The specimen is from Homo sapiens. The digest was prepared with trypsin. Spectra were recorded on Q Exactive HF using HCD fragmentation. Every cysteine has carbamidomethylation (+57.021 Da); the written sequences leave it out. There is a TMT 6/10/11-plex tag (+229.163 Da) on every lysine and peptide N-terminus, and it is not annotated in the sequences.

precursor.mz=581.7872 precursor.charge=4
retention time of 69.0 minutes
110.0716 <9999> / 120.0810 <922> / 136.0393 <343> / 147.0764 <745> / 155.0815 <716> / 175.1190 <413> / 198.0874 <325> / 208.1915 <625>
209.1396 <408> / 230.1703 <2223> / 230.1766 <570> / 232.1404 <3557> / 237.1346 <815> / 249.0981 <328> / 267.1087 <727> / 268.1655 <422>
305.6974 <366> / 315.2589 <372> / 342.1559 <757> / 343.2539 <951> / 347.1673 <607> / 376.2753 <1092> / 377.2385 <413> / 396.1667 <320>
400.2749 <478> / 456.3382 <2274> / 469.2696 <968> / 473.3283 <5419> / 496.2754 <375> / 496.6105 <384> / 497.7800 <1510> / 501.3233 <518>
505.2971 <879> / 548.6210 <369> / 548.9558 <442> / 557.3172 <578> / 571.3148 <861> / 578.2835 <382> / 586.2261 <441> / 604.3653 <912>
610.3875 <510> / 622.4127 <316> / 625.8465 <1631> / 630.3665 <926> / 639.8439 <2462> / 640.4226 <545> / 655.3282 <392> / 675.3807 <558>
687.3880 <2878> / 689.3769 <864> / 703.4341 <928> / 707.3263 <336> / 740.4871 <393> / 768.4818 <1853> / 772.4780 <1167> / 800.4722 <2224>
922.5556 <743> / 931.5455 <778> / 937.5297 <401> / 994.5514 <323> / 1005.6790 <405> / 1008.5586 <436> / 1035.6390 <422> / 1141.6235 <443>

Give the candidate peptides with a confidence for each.
GLTEGLHGFHVHEFGDNTAG (high, 99%)

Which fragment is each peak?
- H immonium, 110.0716
- F immonium, 120.0810
- y2, 147.0764
- internal HV-CO, 209.1396
- tag ion, 230.1703
- internal HV, 237.1346
- internal HE-H2O, 249.0981
- internal HE, 267.1087
- internal HGF, 342.1559
- b2, 400.2749
- b7(2+), 469.2696
- a3, 473.3283
- b8(2+), 497.7800
- b3, 501.3233
- b13(3+), 548.6210
- b13(3+)+i, 548.9558
- b9(2+), 571.3148
- b4, 630.3665
- b10(2+), 639.8439
- b5, 687.3880
- b11(2+), 689.3769
- a6, 772.4780
- b6, 800.4722
- b7, 937.5297
- b8, 994.5514
- b9, 1141.6235

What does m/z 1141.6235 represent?
m/z 1141.6235: b9, the first 9 residues (GLTEGLHGF), charge 1+.

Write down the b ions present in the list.
b2, b3, b4, b5, b6, b7, b8, b9, b10, b11 and b13.

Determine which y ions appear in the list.
y2.